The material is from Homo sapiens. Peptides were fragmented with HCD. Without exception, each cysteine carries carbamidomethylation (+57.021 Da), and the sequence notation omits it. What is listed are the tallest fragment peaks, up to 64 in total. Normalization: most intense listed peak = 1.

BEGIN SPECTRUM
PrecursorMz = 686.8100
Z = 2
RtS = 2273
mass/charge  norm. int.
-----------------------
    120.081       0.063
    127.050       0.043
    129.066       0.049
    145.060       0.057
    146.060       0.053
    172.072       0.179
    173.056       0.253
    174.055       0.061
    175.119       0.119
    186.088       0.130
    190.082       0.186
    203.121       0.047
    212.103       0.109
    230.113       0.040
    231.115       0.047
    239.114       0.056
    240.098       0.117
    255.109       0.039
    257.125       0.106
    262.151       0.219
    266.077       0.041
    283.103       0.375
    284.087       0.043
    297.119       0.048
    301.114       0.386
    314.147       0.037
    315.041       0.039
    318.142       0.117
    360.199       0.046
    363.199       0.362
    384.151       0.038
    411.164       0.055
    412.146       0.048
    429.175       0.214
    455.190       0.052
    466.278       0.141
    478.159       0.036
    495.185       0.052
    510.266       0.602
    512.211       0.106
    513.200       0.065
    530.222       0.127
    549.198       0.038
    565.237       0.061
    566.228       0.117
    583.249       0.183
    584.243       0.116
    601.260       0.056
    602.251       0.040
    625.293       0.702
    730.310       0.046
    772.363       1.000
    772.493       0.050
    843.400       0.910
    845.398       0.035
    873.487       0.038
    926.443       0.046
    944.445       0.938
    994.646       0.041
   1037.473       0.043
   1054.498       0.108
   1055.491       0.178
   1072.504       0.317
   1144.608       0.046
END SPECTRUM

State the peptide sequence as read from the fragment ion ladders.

With a charge of 2+, the precursor at m/z 686.8100 amounts to 1371.605 Da as a neutral molecule.

y ladder from the C-terminus, baseline water + proton = 19.018:
y1 175.119: +156.101 = R
y2 262.151: +87.032 = S
y3 363.199: +101.048 = T
y4 510.266: +147.067 = F
y5 625.293: +115.027 = D
y6 772.363: +147.070 = F
y7 843.400: +71.037 = A
y8 944.445: +101.045 = T
y9 1072.504: +128.059 = Q
Last y ion to whole peptide (MH+): 300.11 = perhaps H + Y, or N + W (order unknown)

Reading from the N-terminal end, the b series starts at a proton (1.007):
b2 173.056: +172.049 = perhaps D + G (order unknown)
b3 301.114: +128.058 = Q
b4 429.175: +128.061 = Q
b5 530.222: +101.047 = T
b6 601.260: +71.038 = A

That gives [172.049]QQTAFDFTSR; these steps do not settle the rest.

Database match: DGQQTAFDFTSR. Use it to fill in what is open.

DG weighs 172.048, for the gap of 172.049.
Calculated mass 1371.606 Da; observed 1371.605 Da.

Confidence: near certain
Explained peaks: 772.363 is y6 | 944.445 is y8 | 843.400 is y7 | 625.293 is y5 | 510.266 is y4 | 301.114 is b3 | 283.103 is b3-H2O | 363.199 is y3 | 1072.504 is y9 | 173.056 is b2 | 262.151 is y2 | 429.175 is b4 | 583.249 is b6-H2O | 1055.491 is y9-NH3 | 186.088 is internal-GQ | 530.222 is b5 | 175.119 is y1 | 212.103 is internal-QT-H2O | 1054.498 is y9-H2O | 512.211 is b5-H2O | 257.125 is internal-QQ | 513.200 is b5-NH3 | 120.081 is imm. F | 145.060 is a2 | 601.260 is b6 | 411.164 is b4-H2O | 412.146 is b4-NH3 | 730.310 is b7-H2O | 926.443 is y8-H2O | 284.087 is b3-NH3 | 230.113 is internal-QT | 314.147 is internal-GQQ